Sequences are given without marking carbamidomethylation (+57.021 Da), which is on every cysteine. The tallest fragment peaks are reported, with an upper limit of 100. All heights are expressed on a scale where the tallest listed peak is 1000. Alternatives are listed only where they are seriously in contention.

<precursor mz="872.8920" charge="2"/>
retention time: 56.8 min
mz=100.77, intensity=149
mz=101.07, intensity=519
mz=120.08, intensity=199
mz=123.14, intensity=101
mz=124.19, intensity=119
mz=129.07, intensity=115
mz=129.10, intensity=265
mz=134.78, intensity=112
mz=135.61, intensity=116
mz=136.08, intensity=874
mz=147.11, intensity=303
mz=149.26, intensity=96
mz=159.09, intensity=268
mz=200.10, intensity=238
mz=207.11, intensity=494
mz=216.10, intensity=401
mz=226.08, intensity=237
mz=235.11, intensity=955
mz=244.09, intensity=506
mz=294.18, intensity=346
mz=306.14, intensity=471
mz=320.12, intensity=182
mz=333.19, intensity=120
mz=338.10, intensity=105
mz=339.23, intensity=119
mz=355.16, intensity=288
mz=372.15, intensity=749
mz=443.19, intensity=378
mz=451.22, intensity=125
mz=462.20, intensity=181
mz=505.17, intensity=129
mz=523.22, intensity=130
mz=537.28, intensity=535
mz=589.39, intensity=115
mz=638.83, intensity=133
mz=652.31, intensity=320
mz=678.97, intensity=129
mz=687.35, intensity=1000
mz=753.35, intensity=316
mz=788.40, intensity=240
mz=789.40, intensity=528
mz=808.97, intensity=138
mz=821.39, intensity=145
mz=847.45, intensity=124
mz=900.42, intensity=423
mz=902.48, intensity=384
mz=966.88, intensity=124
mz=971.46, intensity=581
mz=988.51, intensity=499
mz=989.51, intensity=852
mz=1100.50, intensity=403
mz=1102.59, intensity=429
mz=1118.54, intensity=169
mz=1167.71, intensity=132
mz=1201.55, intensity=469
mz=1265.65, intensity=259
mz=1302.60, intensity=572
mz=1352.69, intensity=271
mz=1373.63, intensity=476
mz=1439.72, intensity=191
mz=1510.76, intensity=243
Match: NEQATTEAFTDGWFK - 99%
Elemental formula: C78H109N19O27 | Monoisotopic mass: 1743.7740 Da | Mass error: -2.6 ppm | Share of listed intensity explained: 42% | Bonds covered: 12 of 14 | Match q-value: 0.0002 | Organism: Mycobacterium tuberculosis | Neutral mass: 1743.769 Da | Stretches of unproven order: N1-E2, G12-W13
Annotation:
| m/z | ion |
|---|---|
| 101.07 | imm Q |
| 120.08 | imm F |
| 129.10 | y1-H2O |
| 147.11 | y1 |
| 159.09 | imm W |
| 216.10 | a2 |
| 226.08 | b2-H2O |
| 244.09 | b2 |
| 294.18 | y2 |
| 372.15 | b3 |
| 443.19 | b4 |
| 537.28 | y4 |
| 652.31 | y5 |
| 753.35 | y6 |
| 900.42 | y7 |
| 971.46 | y8 |
| 1100.50 | y9 |
| 1201.55 | y10 |
| 1302.60 | y11 |
| 1373.63 | y12 |
Looks chimeric with: YAASSYLSLTPEQWK/2 at m/z 872.43, with b2 235.11, b3 306.14, y2 333.19, y5 687.35, y6 788.40, y8 988.51

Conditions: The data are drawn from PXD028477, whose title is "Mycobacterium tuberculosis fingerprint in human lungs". The study covers Homo sapiens and Mycobacterium tuberculosis H37Rv. Sample details: material: exhaled breath condensate; extract: total protein, trypsin digest. Protease: trypsin. Recorded on Q Exactive HF-X.